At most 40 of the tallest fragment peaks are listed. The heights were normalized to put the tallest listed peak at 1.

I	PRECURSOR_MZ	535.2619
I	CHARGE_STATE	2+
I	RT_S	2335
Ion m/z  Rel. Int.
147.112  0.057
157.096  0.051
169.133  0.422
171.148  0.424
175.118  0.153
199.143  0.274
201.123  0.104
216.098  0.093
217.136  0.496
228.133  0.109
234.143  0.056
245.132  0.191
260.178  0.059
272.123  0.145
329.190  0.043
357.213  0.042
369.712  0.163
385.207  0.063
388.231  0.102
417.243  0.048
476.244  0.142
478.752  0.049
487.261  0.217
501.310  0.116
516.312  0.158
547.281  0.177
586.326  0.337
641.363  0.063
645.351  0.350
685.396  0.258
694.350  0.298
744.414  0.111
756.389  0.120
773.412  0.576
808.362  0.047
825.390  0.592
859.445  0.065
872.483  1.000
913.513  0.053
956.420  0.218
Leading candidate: IMMFANQSK - 99%
Calculated monoisotopic mass: 1068.5096 Da
Precursor error: -0.4 ppm
Backbone bonds with an ion: 7 of 8
Observed mass: 1068.509 Da
Order not fixed by the main ion series: N6-Q7
Identified fragments:
y1 147.112
a2 217.136
y2 234.143
b2 245.132
y4 476.244
y5 547.281
y6 694.350
y7-NH3 808.362
y7 825.390
y8 956.420
Apparently also in the isolation window: VVVQEVLER [z=2] - y1 175.118, b2 199.143, y3 417.243, y4 516.312, y5 645.351, y6 773.412, y7 872.483

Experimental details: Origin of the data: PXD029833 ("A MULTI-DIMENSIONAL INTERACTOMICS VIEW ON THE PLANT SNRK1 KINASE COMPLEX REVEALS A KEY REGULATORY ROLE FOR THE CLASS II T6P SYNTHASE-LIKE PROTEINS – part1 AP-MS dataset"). The sample was taken from Arabidopsis thaliana. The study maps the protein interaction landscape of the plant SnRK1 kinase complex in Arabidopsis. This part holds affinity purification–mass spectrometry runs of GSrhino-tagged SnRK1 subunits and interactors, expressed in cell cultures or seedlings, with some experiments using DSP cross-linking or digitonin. Proteins were digested with trypsin.